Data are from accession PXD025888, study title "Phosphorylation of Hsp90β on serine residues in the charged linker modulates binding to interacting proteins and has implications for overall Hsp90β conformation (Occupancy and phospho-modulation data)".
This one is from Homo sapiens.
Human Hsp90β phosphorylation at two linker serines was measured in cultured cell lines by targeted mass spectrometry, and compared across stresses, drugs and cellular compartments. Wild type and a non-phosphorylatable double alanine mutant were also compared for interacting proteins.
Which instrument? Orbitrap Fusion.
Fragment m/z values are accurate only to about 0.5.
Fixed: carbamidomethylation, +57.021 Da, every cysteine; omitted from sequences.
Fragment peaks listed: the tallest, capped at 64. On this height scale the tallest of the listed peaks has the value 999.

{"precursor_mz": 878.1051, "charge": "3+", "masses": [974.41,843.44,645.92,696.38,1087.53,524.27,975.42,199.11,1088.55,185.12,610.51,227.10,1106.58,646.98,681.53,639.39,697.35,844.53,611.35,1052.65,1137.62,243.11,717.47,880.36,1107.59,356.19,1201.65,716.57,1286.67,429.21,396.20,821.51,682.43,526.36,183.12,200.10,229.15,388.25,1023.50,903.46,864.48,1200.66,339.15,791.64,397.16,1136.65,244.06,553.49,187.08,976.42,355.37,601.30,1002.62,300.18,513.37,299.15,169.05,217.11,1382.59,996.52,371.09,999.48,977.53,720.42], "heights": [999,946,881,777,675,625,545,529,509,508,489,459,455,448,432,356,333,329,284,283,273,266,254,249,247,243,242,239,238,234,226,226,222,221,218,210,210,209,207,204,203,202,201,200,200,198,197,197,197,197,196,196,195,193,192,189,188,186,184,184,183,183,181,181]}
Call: LIESTSTMDGAIAAALLMFGDAGGGPR(+10)
Match confidence: very strong
Molecular formula: C106[13C]6H184N26[15N]4O38S2; Mass error: +0.9 ppm; Intensity explained: 57%; Protein match: SWI/SNF-related matrix-associated actin-dependent regulator of chromatin subfamily A containing DEAD/H box 1 (SMARCAD1, Q9H4L7); Location: 180-206; Observed mass: 2631.293 Da
Peak assignments: 974.41 y10+ | 843.44 y9+ | 645.92 b13++ | 696.38 y8+ | 1087.53 y11+ | 524.27 y6+ | 975.42 y10+ iso1 | 199.11 a2+ | 1088.55 y11+ iso1 | 185.12 y1+ | 610.51 b12++ | 227.10 b2+ or y5++ | 1106.58 b11+ | 681.53 b14++ | 639.39 y7+ | 697.35 y8+ iso1 | 844.53 y9+ iso1 | 1107.59 b11+ iso1 | 356.19 b3+ | 1201.65 b12-H2O+ | 396.20 y4+ | 526.36 b5-H2O+ | 1200.66 y12+ | 339.15 y3+